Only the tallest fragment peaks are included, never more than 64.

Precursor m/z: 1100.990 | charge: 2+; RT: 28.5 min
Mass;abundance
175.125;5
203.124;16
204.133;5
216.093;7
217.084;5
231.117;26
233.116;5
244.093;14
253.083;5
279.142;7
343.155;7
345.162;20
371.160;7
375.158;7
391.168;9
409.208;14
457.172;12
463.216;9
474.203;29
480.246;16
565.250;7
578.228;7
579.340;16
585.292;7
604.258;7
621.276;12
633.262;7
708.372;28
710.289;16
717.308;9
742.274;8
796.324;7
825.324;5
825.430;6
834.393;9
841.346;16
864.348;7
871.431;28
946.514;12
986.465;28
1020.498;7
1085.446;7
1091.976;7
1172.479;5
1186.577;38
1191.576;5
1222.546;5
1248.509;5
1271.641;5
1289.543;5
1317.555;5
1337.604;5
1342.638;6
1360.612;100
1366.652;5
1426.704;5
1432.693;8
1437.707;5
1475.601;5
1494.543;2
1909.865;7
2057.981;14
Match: MVNEFGYC[+71.0371]SLDYEVAYAR
How sure: firm
Other contenders: -
PTMs: propionamide on C8
Formula: C98H141N23O31S2
Calculated monoisotopic mass: 2199.9605 Da
Intensity explained: 53%
Backbone bonds with an ion: 9 of 17
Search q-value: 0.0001
Source protein: Titin (A0A8P4FY84)
Taxon: Dicentrarchus labrax
Precursor neutral mass: 2199.965 Da
Order taken from the database: M1-V2, G6-Y7, S9-L10, E13-R18
Peak labels: y6+ at 708.372 | y7+ at 871.431 | y8+ at 986.465 | y10+ at 1186.577 | y11+ at 1360.612 | b2+ at 231.117 | b3+ at 345.162 | b4+ at 474.203 | b5+ at 621.276 | b7+ at 841.346 | b4-NH3+ at 457.172 | b12-H2O+ at 1475.601 | a2+ at 203.124 | p-H2O++ at 1091.976 | internal NE at 244.093

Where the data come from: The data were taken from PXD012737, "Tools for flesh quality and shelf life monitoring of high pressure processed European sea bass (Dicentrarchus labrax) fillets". Material from Dicentrarchus labrax was analysed. Sample conditions: run type: pooled QC. The protease used was trypsin. The instrument in this experiment was TripleTOF 5600.